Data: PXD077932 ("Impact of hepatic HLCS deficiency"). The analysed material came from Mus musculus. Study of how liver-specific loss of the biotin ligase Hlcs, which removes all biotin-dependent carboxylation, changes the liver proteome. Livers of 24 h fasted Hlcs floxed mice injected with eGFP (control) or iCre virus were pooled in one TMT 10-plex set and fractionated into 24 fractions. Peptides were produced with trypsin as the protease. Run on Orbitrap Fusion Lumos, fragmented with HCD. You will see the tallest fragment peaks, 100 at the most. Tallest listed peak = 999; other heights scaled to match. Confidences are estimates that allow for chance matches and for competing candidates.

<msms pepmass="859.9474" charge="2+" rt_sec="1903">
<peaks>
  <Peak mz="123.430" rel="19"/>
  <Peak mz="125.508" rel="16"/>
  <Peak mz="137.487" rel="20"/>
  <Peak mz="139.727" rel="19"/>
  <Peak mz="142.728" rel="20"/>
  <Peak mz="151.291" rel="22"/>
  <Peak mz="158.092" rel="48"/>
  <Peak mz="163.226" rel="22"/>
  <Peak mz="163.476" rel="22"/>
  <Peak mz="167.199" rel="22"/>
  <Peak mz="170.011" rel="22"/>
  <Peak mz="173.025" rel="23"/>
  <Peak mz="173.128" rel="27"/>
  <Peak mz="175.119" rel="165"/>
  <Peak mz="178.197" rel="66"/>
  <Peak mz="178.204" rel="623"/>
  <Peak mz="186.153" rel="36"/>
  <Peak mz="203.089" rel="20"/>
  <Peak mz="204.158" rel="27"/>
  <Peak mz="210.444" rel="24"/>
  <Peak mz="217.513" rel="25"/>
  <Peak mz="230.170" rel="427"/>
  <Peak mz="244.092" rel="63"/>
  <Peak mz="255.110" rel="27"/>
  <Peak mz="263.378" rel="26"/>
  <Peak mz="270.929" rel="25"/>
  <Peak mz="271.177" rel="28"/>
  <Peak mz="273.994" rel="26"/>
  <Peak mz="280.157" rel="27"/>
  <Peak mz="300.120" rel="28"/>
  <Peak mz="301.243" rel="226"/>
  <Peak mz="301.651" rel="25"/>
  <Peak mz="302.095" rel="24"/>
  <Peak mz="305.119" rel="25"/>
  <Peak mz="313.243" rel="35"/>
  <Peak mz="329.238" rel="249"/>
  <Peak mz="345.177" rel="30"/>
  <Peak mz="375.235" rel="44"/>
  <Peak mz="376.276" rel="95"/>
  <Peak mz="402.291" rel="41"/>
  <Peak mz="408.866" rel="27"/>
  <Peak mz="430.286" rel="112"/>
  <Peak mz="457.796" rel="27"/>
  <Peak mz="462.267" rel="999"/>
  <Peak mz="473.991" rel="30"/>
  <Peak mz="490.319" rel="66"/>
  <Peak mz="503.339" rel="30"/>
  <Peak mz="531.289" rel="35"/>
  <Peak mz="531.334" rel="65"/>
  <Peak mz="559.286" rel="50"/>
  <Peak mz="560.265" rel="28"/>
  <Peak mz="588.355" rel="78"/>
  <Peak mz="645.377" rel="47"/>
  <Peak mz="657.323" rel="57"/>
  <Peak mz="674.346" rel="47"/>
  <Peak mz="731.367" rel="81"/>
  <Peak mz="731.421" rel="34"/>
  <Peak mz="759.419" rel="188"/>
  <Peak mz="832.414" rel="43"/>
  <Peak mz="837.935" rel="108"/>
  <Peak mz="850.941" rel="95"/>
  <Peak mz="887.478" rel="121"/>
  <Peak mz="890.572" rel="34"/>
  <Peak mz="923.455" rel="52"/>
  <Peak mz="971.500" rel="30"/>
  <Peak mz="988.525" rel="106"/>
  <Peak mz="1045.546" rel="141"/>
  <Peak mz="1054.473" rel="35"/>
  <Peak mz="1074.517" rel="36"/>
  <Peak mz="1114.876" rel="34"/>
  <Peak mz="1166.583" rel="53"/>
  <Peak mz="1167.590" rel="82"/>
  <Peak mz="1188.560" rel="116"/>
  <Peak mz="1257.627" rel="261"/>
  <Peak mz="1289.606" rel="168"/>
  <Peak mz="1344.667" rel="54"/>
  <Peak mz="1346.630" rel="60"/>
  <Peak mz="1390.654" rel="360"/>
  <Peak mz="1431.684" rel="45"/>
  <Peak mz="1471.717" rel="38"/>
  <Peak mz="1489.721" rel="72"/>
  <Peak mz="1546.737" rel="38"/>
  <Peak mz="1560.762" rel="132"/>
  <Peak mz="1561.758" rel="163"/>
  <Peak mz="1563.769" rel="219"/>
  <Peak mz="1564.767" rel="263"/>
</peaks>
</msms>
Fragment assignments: {"y4": 462.267, "whole tag": 230.170, "y14": 1390.654, "b11": 1257.627, "b1": 329.238, "a1": 301.243, "b6": 759.419, "y13": 1289.606, "y1": 175.119, "b9": 1045.546, "b7": 887.478, "y12": 1188.560, "b2": 430.286, "b8": 988.525, "p-H2O++": 850.941, "y7": 731.367, "b4": 588.355, "b3": 531.334, "y6-NH3": 657.323, "b12": 1344.667, "y5-H2O": 559.286, "y1-NH3": 158.092, "y6": 674.346, "b5": 645.377, "b13": 1431.684, "y3": 375.235, "y8": 832.414, "a2": 402.291, "y10": 1074.517, "a6": 731.421, "b8-NH3": 971.500, "a3": 503.339, "internal PN(deam)S": 300.120, "y2-NH3": 271.177, "y5-NH3": 560.265}
Proposed peptide: (tmt)-VTTGGNQTGPN(deam)SSIR (confidence 99%)
Modifications: a TMT 6/10/11-plex tag on the N-terminus and deamidation on N11
Formula: C67[13C]4H120N21[15N]O27
Monoisotopic mass: 1717.8798 Da
Intensity explained: 60%
Bonds covered: 13 of 14
From protein: Mitochondrial antiviral-signaling protein (Mavs, Q8VCF0)
Protein's organism: Mus musculus
Residues the ladder does not order: P10-N11